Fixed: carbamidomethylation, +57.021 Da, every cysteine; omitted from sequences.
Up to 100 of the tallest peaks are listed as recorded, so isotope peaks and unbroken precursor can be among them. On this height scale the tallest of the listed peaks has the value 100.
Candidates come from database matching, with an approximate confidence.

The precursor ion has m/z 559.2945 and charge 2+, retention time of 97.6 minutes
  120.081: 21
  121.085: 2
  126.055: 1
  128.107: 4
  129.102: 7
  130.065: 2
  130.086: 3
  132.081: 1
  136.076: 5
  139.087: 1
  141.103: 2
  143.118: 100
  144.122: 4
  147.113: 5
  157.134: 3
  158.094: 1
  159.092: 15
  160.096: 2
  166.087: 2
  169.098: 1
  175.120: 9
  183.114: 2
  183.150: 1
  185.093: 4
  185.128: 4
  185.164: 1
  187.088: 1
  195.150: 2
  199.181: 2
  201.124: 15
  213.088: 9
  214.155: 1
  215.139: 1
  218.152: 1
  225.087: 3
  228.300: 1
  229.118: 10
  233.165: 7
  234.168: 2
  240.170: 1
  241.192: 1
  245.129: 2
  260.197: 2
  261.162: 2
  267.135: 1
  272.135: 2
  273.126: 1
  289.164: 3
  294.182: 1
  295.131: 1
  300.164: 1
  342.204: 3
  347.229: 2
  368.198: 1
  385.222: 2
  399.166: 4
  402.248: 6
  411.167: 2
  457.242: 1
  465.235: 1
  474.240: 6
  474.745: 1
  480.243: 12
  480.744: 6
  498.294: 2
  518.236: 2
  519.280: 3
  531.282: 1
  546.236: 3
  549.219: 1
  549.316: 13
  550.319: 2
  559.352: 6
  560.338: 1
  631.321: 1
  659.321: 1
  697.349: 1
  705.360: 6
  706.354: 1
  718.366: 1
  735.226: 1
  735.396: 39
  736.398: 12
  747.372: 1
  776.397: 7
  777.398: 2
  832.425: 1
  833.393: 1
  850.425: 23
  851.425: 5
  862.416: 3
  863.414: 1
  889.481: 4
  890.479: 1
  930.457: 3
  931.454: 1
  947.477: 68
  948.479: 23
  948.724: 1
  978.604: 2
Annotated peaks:
mz,ion
129.102,y1-H2O
130.086,y1-NH3
147.113,y1
159.092,imm. W
160.096,imm. W+i
201.124,a2
229.118,b2
260.197,y2
342.204,b3
347.229,y3
519.280,y5
705.360,y6
776.397,y7
777.398,y7+i
889.481,y8
890.479,y8+i
Proposed peptide: DLLAWGDSIK
Certainty: probable
Mods: none
Molecular formula: C51H80N12O16
Monoisotopic mass: 1116.5815 Da
Precursor error: -6.3 ppm
Explained intensity: 15%
Cleavages seen: 7 of 9
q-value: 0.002

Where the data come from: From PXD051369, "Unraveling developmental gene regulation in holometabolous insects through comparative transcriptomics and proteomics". Sample source (organism): Bombyx mori. Conditions of this sample: material: whole animal; time: pupa, day 3 post-pupation; stage: pupa. The protein sample was treated with trypsin for digestion. Data were collected with HCD fragmentation on Orbitrap Exploris 480.